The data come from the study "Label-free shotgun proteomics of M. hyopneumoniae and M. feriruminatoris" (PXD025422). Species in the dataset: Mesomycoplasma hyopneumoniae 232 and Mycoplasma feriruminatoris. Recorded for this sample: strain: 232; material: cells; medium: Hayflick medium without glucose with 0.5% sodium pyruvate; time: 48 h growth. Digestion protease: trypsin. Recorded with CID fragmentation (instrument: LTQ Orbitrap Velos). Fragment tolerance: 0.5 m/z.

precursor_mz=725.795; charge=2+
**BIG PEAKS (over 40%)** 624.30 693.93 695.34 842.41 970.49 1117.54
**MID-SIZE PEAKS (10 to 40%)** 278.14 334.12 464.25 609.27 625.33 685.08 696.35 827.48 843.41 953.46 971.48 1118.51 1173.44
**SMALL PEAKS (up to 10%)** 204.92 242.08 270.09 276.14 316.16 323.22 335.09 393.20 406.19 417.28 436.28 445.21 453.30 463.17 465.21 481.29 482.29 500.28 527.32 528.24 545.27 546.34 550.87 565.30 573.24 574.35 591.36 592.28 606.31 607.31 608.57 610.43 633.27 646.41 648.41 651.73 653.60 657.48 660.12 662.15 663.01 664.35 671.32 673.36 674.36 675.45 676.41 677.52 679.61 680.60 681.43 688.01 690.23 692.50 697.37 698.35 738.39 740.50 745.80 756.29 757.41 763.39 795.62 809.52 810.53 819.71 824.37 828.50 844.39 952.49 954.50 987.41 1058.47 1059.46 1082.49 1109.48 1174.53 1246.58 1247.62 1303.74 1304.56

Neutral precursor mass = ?
Neutral mass = 2 × (m/z − 1.00728) = 1449.575 Da.

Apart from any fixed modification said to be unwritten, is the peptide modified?
Yes. To report: oxidation on M1 and carbamidomethylation on C8.

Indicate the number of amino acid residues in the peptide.
12 amino acid residues.

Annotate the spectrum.
y2: 278.14
b3-H2O: 316.16
b3: 334.12
y3: 393.20
a4: 453.30
b4-H2O: 463.17
y4: 464.25
y4+i: 465.21
b4: 481.29
b5-H2O: 591.36
b5-NH3: 592.28
y5-H2O: 606.31
y5-NH3: 607.31
b5: 609.27
b5+i: 610.43
y5: 624.30
y5+i: 625.33
y6: 695.34
y6+i: 696.35
b6-H2O: 738.39
b6: 756.29
b6+i: 757.41
y7-H2O: 824.37
b7: 827.48
b7+i: 828.50
y7: 842.41
y7+i: 843.41
y8-H2O: 952.49
y8-NH3: 953.46
y8-NH3+i: 954.50
y8: 970.49
y8+i: 971.48
b8: 987.41
b9: 1058.47
b9+i: 1059.46
y9: 1117.54
y9+i: 1118.51
b10: 1173.44
b10+i: 1174.53
y10: 1246.58
y10+i: 1247.62
b11: 1304.56

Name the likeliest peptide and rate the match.
M(ox)GEFQFAC(cam)ADMK, very high, 99%

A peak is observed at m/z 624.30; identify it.
The ion at m/z 624.30 is y5, corresponding to the last 5 residues (CADMK), charge 1+.

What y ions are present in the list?
y2, y3, y4, y5, y6, y7, y8, y9 and y10.

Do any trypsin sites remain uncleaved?
Zero missed sites.